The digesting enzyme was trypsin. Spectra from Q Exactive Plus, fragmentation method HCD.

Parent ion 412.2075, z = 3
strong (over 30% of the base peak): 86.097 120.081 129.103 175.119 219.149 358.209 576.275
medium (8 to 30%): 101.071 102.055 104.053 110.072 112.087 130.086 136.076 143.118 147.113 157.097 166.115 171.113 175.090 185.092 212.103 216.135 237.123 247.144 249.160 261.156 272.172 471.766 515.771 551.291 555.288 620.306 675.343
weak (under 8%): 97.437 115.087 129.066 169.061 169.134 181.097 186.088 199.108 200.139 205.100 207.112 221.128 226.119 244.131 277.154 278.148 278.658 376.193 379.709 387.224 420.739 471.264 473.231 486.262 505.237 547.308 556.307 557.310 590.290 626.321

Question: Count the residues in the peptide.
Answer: It has 11 residues.

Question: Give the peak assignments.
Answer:
147.113: y1
261.156: y2
358.209: y3
473.231: y4
237.123: y4²⁺
620.306: y5
216.135: b2
157.097: b3²⁺
244.131: b5²⁺
129.103: y1-H2O
130.086: y1-NH3
199.108: b2-NH3
101.071: imm Q
120.081: imm F

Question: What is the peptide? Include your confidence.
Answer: {"SKPSSQFDPNK": "almost certain, 99%"}